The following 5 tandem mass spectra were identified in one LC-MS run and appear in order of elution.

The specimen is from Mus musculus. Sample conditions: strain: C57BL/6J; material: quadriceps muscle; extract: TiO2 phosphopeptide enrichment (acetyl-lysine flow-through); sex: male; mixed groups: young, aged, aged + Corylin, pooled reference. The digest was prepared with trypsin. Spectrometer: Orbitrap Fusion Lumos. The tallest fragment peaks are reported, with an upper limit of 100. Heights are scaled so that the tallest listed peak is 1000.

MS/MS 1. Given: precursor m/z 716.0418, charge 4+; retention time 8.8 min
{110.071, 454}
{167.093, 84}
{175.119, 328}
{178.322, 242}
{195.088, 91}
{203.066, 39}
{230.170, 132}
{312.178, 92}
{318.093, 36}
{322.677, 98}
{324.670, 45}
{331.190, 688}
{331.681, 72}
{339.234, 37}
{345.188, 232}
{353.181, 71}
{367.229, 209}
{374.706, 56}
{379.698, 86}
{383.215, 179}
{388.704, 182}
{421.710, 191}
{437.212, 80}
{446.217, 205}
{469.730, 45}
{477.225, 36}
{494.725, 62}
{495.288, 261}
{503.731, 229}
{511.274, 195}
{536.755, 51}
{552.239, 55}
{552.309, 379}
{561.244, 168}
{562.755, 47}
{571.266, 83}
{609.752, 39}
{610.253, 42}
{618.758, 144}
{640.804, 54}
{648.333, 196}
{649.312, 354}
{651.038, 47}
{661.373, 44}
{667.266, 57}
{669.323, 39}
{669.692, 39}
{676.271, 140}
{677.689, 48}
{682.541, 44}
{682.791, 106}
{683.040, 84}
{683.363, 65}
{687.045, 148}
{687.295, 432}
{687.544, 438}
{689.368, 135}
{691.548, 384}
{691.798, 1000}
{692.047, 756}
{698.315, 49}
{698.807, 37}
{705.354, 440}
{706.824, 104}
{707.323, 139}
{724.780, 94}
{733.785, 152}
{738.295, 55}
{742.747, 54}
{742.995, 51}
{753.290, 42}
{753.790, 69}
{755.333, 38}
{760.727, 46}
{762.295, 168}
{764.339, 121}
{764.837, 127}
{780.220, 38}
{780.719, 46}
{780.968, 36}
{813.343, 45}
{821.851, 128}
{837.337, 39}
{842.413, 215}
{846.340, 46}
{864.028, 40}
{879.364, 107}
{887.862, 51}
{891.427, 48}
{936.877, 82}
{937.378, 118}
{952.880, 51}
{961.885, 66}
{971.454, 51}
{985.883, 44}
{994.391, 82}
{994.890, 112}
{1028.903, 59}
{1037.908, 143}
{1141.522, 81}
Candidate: (tmt)-HQGHSDDDDDDGVS(ph)TEHGHQAHR
Est. probability: 95%
Peaks accounted for: imm. H = 110.071, int GH-CO = 167.093, y1 = 175.119, int GH = 195.088, int SD = 203.066, intact tag = 230.170, y2 = 312.178, int SDD = 318.093, y5^2+ = 324.670, a1 = 339.234, b4^2+ = 345.188, y6^2+ = 353.181, b1 = 367.229, b5-H2O^2+ = 379.698, y3 = 383.215, b5^2+ = 388.704, y7^2+ = 421.710, b6-H2O^2+ = 437.212, b6^2+ = 446.217, y8-H2O^2+ = 477.225, b7-H2O^2+ = 494.725, b2 = 495.288, b7^2+ = 503.731, y4 = 511.274, y9^2+ = 536.755, b8-H2O^2+ = 552.239, b3 = 552.309, b8^2+ = 561.244, y10-H3PO4^2+ = 571.266, b9-H2O^2+ = 609.752, b9-H2O^2+ iso1 = 610.253, b9^2+ = 618.758, y5 = 648.333, y12-H3PO4^2+ = 649.312, a4 = 661.373, b10-H2O^2+ = 667.266, b10^2+ = 676.271, b4 = 689.368, prec-H3PO4^4+ = 691.548, prec-H3PO4^4+ iso1 = 691.798, prec-H3PO4^4+ iso2 = 692.047, y6 = 705.354, y13-H3PO4^2+ = 706.824, y13-H3PO4^2+ iso1 = 707.323, b11-H2O^2+ = 724.780, b11^2+ = 733.785, b12-H2O^2+ = 753.290, b12-H2O^2+ iso1 = 753.790, b12^2+ = 762.295, y14-H3PO4^2+ = 764.339, y14-H3PO4^2+ iso1 = 764.837, y15-H3PO4^2+ = 821.851, y7 = 842.413, b14-H3PO4^2+ = 846.340, y16-H3PO4^2+ = 879.364, b6 = 891.427, y17-H3PO4^2+ = 936.877, y17-H3PO4^2+ iso1 = 937.378, y8 = 971.454, y18-H3PO4^2+ = 994.391, y18-H3PO4^2+ iso1 = 994.890, y19-H3PO4^2+ = 1037.908, y10-H3PO4 = 1141.522

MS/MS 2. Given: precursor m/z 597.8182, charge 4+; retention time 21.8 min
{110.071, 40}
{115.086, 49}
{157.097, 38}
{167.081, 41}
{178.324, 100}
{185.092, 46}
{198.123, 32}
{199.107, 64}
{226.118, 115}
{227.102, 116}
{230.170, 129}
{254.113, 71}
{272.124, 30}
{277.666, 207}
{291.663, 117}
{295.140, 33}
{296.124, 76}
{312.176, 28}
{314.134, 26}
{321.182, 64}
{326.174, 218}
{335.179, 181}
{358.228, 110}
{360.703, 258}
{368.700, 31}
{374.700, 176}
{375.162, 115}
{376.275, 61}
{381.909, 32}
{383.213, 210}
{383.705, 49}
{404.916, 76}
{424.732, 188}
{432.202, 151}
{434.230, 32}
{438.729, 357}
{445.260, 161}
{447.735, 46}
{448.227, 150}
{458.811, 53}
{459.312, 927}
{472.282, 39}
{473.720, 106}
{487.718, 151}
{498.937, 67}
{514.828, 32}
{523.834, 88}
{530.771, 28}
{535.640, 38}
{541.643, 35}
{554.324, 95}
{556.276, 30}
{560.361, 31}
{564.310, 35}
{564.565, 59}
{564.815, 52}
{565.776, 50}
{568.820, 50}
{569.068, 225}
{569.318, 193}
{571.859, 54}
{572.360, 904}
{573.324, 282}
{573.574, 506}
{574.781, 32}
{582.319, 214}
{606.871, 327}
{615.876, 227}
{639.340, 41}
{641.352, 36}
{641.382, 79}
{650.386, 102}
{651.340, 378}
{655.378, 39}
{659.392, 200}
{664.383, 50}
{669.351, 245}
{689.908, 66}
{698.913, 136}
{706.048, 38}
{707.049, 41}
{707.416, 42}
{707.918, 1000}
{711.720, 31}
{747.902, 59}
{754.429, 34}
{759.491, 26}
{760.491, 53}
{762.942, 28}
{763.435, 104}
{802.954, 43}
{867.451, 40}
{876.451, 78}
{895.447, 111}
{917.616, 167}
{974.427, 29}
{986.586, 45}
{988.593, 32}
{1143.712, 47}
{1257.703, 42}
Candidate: (tmt)-QSHS(ph)PQPSSPEPSK(tmt)K(tmt)
Est. probability: 85%
Close rivals: (tmt)-QSHSPQPSS(ph)PEPSK(tmt)K(tmt) - 10%; (tmt)-QSHSPQPS(ph)SPEPSK(tmt)K(tmt) - 5%
Peaks accounted for (top candidate): imm. H = 110.071, int PS-CO = 157.097, int PS-H2O = 167.081, int PS = 185.092, int PQ-CO = 198.123, int PE-CO = 199.107, int PQ = 226.118, int PE = 227.102, intact tag = 230.170, int PSS-H2O = 254.113, int PSS = 272.124, b3^2+ = 291.663, int SPE-H2O = 296.124, int SPE = 314.134, b4-H3PO4^2+ = 326.174, b1 = 358.228, b5-H3PO4^2+ = 374.700, b4^2+ = 375.162, y1 = 376.275, y6^3+ = 381.909, b6-H3PO4^2+ = 438.729, b2 = 445.260, y4^2+ = 459.312, y9^3+ = 472.282, b6^2+ = 487.718, y5-H2O^2+ = 514.828, y5^2+ = 523.834, b8-H3PO4^2+ = 530.771, a3 = 554.324, b3-H2O = 564.310, y6^2+ = 572.360, prec-H3PO4^4+ = 573.324, prec-H3PO4^4+ iso1 = 573.574, b3 = 582.319, y7-H2O^2+ = 606.871, y7^2+ = 615.876, y8-H2O^2+ = 650.386, b4-H3PO4 = 651.340, y8^2+ = 659.392, y9-H2O^2+ = 698.913, y9^2+ = 707.918, y10-H2O^2+ = 762.942, y10-NH3^2+ = 763.435, b6-H3PO4 = 876.451, y4 = 917.616, b6 = 974.427, y6 = 1143.712

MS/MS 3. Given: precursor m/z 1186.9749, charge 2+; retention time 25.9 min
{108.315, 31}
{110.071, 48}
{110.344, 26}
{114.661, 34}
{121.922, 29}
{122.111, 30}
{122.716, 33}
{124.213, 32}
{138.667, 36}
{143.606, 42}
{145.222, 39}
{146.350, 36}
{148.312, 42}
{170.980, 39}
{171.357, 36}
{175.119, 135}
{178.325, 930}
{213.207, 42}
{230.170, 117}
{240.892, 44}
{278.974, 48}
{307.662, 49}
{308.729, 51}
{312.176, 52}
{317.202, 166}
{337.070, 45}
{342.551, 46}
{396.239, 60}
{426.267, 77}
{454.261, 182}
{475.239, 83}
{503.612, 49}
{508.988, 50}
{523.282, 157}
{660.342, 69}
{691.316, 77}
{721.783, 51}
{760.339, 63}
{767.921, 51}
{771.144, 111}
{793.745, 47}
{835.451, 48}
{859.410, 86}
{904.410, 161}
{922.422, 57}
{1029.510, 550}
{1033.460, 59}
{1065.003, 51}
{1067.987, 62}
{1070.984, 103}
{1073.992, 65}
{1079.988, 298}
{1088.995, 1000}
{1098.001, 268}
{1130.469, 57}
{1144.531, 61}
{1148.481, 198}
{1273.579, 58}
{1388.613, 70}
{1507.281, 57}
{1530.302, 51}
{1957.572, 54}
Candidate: (tmt)-SHS(ph)HEDEDGIVS(ph)SEYHR
Est. probability: 95%
Peaks accounted for: imm. H = 110.071, y1 = 175.119, intact tag = 230.170, y2 = 312.176, b1 = 317.202, a2 = 426.267, b2 = 454.261, y3 = 475.239, b3-H3PO4 = 523.282, b4-H3PO4 = 660.342, y5 = 691.316, y6-H3PO4 = 760.339, y7-H3PO4 = 859.410, b6-H3PO4 = 904.410, y9-H3PO4 = 1029.510, b7-H3PO4 = 1033.460, y10-H3PO4 = 1144.531, b8-H3PO4 = 1148.481, y11-H3PO4 = 1273.579, y12-H3PO4 = 1388.613

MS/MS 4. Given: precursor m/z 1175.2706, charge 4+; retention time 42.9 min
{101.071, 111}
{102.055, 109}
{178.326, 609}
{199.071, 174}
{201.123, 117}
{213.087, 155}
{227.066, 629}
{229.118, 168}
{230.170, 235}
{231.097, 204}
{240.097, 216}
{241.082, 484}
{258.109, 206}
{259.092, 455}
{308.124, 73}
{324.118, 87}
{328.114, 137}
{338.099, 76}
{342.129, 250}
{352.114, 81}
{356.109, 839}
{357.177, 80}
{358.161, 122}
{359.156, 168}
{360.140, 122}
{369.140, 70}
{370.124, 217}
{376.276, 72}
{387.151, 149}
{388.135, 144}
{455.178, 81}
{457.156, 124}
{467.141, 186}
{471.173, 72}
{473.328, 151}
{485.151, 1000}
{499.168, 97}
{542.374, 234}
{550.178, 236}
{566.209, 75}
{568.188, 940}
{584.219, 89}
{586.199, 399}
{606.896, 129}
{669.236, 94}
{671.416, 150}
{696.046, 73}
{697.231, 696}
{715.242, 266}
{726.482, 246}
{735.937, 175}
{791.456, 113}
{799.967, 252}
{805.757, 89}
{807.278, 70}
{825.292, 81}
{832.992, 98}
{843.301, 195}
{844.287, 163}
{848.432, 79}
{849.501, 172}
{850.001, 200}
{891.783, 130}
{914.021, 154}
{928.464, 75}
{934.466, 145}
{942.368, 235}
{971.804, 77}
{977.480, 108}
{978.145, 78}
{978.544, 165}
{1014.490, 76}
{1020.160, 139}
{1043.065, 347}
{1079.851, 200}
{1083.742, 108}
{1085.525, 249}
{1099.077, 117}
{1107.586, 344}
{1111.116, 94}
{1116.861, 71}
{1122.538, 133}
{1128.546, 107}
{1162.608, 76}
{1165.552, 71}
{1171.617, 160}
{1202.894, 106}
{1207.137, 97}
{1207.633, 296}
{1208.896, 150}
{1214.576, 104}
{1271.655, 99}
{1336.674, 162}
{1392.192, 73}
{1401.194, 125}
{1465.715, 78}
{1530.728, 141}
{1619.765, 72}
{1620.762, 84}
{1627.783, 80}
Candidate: (ac)-MSDEETEQVEEQYEEEEEAQEEEEVQEEEK(tmt)PRPK(tmt)
Est. probability: 90%
Peaks accounted for: imm. Q = 101.071, imm. E = 102.055, intact tag = 230.170, y1 = 376.276, y2 = 473.328, y5^2+ = 542.374, y6^2+ = 606.896, y7^2+ = 671.416, y4 = 726.482, y8^2+ = 735.937, y9-NH3^2+ = 791.456, y9^2+ = 799.967, y10^2+ = 849.501, y10^2+ iso1 = 850.001, y11^2+ = 914.021, y12^2+ = 978.544, y21^3+ = 1020.160, y13^2+ = 1043.065, y5 = 1083.742, y14-NH3^2+ = 1099.077, y14^2+ = 1107.586, y15-H2O^2+ = 1162.608, y15^2+ = 1171.617, y16^2+ = 1207.137, y17^2+ = 1271.655, y19-NH3^2+ = 1392.192

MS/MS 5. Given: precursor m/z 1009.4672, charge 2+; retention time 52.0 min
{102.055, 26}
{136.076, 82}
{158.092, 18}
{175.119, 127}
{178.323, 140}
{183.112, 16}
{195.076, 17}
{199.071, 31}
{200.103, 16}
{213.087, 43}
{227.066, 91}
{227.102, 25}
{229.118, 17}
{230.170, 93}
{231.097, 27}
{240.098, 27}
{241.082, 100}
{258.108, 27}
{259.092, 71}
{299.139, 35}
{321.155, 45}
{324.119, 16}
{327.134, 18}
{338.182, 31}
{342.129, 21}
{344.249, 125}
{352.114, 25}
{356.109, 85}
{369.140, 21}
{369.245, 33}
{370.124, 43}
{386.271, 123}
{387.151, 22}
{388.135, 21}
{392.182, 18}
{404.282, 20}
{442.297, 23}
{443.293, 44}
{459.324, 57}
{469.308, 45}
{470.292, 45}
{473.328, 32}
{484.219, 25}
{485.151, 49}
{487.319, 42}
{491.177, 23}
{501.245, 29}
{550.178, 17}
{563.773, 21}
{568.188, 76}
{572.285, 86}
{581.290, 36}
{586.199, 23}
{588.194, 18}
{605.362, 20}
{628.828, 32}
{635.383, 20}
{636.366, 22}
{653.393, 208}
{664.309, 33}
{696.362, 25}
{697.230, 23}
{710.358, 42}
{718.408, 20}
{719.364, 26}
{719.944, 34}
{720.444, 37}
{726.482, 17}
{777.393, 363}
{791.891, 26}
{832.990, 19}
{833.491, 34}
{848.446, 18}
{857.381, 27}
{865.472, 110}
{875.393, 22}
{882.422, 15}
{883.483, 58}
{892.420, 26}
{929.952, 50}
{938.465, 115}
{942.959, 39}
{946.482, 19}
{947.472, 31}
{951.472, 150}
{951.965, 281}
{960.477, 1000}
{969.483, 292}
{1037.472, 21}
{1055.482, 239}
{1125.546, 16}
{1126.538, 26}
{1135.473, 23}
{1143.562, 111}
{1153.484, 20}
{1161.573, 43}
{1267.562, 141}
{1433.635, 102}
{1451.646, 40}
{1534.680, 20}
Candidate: (tmt)-RTPS(ph)PDYDLYYYR
Est. probability: 95%
Peaks accounted for: imm. Y = 136.076, y1-NH3 = 158.092, y1 = 175.119, int PD = 213.087, int DL = 229.118, intact tag = 230.170, int YY-CO = 299.139, y2-NH3 = 321.155, int YY = 327.134, y2 = 338.182, b1 = 386.271, int YDL = 392.182, a2 = 459.324, b2-H2O = 469.308, b2-NH3 = 470.292, y3-NH3 = 484.219, b2 = 487.319, int PDYD = 491.177, y3 = 501.245, b8-H3PO4^2+ = 572.285, b9-H3PO4^2+ = 628.828, b4-H3PO4 = 653.393, y4 = 664.309, b10-H3PO4^2+ = 710.358, y5 = 777.393, b11-H3PO4^2+ = 791.891, b6-H3PO4 = 865.472, y6-NH3 = 875.393, y6 = 892.420, prec-H3PO4^2+ = 960.477, y7-H2O = 1037.472, y7 = 1055.482, b8-H3PO4 = 1143.562, y8-NH3 = 1153.484, y9 = 1267.562, y11-H3PO4 = 1433.635, y12-H3PO4 = 1534.680